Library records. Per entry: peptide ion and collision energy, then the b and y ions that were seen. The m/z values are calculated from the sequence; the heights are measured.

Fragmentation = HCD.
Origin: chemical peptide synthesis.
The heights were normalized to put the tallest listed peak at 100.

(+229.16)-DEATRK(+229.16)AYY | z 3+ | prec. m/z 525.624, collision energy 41
802.43	44 = b5
773.44	22 = y4
646.32	33 = b4
615.84	35 = y8^2
551.32	16 = y7^2
545.28	80 = b3
474.24	100 = b2
465.27	10 = y5^2
401.72	15 = b5^2
345.20	64 = b1
345.14	19 = y2
182.08	37 = y1

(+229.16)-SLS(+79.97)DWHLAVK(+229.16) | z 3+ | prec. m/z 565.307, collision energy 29
898.39	6 = b5
712.31	13 = b4
659.82	2 = b9^2
659.47	64 = y4
610.29	8 = b8^2
574.77	14 = b7^2
549.32	4 = y7^2
546.38	100 = y3
518.23	33 = b6^2
491.81	75 = y6^2
475.34	39 = y2
430.29	6 = b2
398.77	26 = y5^2
376.28	35 = y1

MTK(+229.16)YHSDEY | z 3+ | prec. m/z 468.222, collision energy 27
890.48	2 = b5
813.30	1 = y6
753.42	7 = b4
636.31	9 = y8^2
611.29	100 = b8^2
590.35	7 = b3
585.79	5 = y7^2
546.77	55 = b7^2
489.26	7 = b6^2
445.74	13 = b5^2
233.10	2 = b2
182.08	43 = y1

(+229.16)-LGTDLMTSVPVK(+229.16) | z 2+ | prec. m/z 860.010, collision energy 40
1376.77	3 = y11
1343.74	2 = b11
1218.70	1 = y9
1147.62	12 = b9
1103.67	5 = y8
1048.55	25 = b8
990.59	5 = y7
961.52	15 = b7
859.55	8 = y6
758.50	6 = y5
729.43	28 = b5
671.47	9 = y4
616.35	74 = b4
572.40	100 = y3
501.32	7 = b3
475.34	5 = y2
400.28	10 = b2
376.28	46 = y1
343.25	18 = b1

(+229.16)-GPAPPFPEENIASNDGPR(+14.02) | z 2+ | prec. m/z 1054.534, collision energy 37
1822.88	1 = b16
1765.86	2 = b15
1653.79	8 = y15
1556.73	5 = y14
1459.68	2 = y13
1378.72	1 = b11
1312.61	15 = y12
1265.64	3 = b10
1215.56	1 = y11
1151.59	1 = b9
1086.52	3 = y10
1022.55	2 = b8
957.47	4 = y9
843.43	2 = y8
827.40	12 = y15^2
796.46	14 = b6
730.35	5 = y7
659.31	2 = y6
656.81	3 = y12^2
572.28	1 = y5
552.33	5 = b4
458.24	2 = y4
455.28	59 = b3
384.24	10 = b2
343.21	100 = y3
287.19	25 = b1
286.19	3 = y2
189.13	10 = y1

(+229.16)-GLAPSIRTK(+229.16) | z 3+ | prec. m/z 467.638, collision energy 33
930.59	5 = y6
768.48	8 = b6
655.40	48 = b5
557.86	12 = y8^2
513.32	7 = b8^2
501.32	18 = y7^2
477.32	91 = y2
471.31	100 = b3
465.80	17 = y6^2
462.80	43 = b7^2
417.27	2 = y5^2
400.28	23 = b2
376.28	42 = y1
373.76	8 = y4^2
317.22	6 = y3^2
287.19	11 = b1
239.17	5 = y2^2

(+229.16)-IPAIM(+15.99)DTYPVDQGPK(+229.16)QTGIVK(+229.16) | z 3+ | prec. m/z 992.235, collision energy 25
1316.72	100 = y20^2
757.48	67 = y10^2
343.25	67 = b1